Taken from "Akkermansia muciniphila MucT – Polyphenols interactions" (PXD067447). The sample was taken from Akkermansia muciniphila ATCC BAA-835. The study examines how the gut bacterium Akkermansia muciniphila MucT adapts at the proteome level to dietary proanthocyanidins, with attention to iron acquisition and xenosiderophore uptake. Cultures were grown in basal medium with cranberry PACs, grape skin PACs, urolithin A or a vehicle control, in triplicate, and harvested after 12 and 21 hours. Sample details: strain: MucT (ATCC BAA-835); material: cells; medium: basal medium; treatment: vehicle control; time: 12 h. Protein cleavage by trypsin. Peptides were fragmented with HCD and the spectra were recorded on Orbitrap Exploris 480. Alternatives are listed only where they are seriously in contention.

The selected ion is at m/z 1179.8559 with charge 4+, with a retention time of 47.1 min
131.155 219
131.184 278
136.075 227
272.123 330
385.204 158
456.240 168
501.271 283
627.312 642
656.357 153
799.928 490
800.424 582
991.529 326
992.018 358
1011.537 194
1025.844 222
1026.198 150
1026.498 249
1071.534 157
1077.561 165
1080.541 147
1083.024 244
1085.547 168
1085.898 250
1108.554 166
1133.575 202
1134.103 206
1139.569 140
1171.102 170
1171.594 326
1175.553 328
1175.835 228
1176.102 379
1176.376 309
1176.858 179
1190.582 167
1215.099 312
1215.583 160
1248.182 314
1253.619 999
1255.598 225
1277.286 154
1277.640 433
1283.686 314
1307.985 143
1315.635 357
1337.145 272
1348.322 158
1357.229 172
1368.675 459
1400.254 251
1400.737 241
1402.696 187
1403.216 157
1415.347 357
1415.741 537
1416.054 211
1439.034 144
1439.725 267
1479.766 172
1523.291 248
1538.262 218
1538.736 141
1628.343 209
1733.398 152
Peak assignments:
1253.62,y10
627.31,y10^2
456.24,y11^3 +I
1479.77,y12 +L
991.53,y16^2
1348.32,y33^3
272.12,b3-18
385.20,b4-18
656.36,b7-18
136.08,immonium Y
Interpretation: STTLASIVDFINQDRHDHIITLEDPIEYLIPSKNC(+71.04)HVNQR
ID confidence: very weak
Observed mass: 4715.394 Da